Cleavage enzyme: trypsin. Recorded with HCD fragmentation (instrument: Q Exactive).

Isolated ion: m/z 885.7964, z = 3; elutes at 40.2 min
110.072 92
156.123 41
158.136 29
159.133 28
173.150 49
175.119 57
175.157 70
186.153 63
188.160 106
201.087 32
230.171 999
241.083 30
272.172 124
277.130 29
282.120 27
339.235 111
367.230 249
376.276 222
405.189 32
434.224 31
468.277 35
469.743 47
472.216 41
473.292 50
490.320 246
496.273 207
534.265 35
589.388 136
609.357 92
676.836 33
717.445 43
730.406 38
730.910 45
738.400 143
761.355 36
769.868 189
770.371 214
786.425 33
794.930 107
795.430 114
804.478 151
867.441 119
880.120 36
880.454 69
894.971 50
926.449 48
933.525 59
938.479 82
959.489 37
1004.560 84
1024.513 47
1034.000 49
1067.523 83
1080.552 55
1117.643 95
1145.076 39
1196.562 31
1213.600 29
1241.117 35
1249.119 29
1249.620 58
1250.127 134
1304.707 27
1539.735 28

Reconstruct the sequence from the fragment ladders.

The 3+ precursor at m/z 885.7964 corresponds to a neutral mass of 2654.367 Da.

The y series is read from the C-terminus and starts from water plus a proton (19.018):
y1 376.276: +357.258 = K(+229.16)
y2 490.320: +114.044 = N
y3 589.388: +99.068 = V
y4 717.445: +128.057 = Q
y5 804.478: +87.033 = S
y6 933.525: +129.047 = E
y7 1004.560: +71.035 = A
y8 1117.643: +113.083 = L/I
Spacing between the final y ion and MH+: 1537.73 = a gap, not read here

b ions read from the N-terminal end; the starting point is a proton (1.007):
b1 367.230: +366.223 = H with the terminal +229.16
b2 496.273: +129.043 = E
b3 609.357: +113.084 = L/I
b4 738.400: +129.043 = E
b5 867.441: +129.041 = E
b6 938.479: +71.038 = A
b7 1067.523: +129.044 = E
b8 1196.562: +129.039 = E

Given the precursor mass, the b ion at 1196.562 and the y ion at 1117.643 break bonds that are 342.18 apart: a gap, perhaps R + W

From these steps alone: (+229.16)-HELEEAEE[gap 342.18]LAESQVNK(+229.16). L is written for L/I.

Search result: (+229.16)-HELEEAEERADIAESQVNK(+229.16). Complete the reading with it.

The gap of 342.18 is RAD, calculated 342.165.
Calculated mass 2654.355 Da; observed 2654.367 Da.

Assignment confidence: very high
Assigned peaks: 230.171 (cleaved tag), 367.230 (b1), 490.320 (y2), 376.276 (y1), 770.371 (b11(2+) isotope), 496.273 (b2), 769.868 (b11(2+)), 804.478 (y5), 738.400 (b4), 589.388 (y3), 867.441 (b5), 795.430 (y12(2+) isotope), 339.235 (a1), 794.930 (y12(2+)), 1117.643 (y8), 110.072 (Imm-H), 609.357 (b3), 1004.560 (y7), 1067.523 (b7), 938.479 (b6), 880.454 (prec-NH3(3+) isotope), 933.525 (y6), 1080.552 (y17(2+)), 473.292 (y2-NH3), 894.971 (y14(2+)), 1034.000 (b16(2+)), 926.449 (b14(2+)), 469.743 (b6(2+)), 730.910 (y11(2+) isotope), 717.445 (y4), 472.216 (int(ERAD)), 1145.076 (y18(2+)), 730.406 (y11(2+)), 959.489 (y15(2+)), 761.355 (b11-NH3(2+)), 880.120 (prec-NH3(3+)), 468.277 (a2), 534.265 (b7(2+)), 676.836 (b9(2+)), 201.087 (int(EA)), 434.224 (b5(2+)), 1196.562 (b8)